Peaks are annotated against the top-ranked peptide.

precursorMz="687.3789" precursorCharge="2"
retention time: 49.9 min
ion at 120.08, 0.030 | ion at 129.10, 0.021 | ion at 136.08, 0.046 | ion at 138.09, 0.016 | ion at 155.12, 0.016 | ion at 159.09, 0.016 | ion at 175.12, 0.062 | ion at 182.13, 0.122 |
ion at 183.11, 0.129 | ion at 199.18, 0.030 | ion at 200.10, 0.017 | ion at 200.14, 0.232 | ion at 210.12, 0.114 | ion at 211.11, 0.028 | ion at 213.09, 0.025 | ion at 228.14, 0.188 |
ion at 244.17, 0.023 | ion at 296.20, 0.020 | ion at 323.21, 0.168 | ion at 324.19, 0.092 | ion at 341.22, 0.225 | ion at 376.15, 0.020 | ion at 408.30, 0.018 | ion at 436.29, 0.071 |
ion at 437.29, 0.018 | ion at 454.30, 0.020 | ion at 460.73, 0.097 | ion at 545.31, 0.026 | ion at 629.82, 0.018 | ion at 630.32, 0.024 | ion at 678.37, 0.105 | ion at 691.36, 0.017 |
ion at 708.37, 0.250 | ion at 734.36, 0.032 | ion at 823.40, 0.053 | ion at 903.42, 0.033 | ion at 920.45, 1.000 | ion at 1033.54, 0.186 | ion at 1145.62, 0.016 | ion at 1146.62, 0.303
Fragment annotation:
175.12 y1+ +R
545.31 y4+ +LQE
708.37 y5+ +Y
823.40 y6+ +D
920.45 y7+ +P
460.73 y7++
1033.54 y8+ +L
1146.62 y9+ +L
228.14 b2+ +QV
341.22 b3+ +L
454.30 b4+ +L
903.42 y7-NH3+
210.12 b2-H2O+
211.11 b2-NH3+
323.21 b3-H2O+
324.19 b3-NH3+
436.29 b4-H2O+
200.14 a2+
678.37 parent-H2O++
213.09 PD internal
376.15 PDY internal
136.08 immonium Y
Sequence: QVLLPDYLQER - near certain
Mods: none
Molecular formula: C62H100N16O19
Error: +6.0 ppm
Share of listed intensity explained: 85%
Bonds covered: 7 of 10
From protein: BMP/retinoic acid-inducible neural-specific protein 3 (BRINP3, Q76B58)
Location: 244-254
Taxon: Homo sapiens

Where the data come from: The sample material stems from Homo sapiens. Note that fragmentation was by HCD.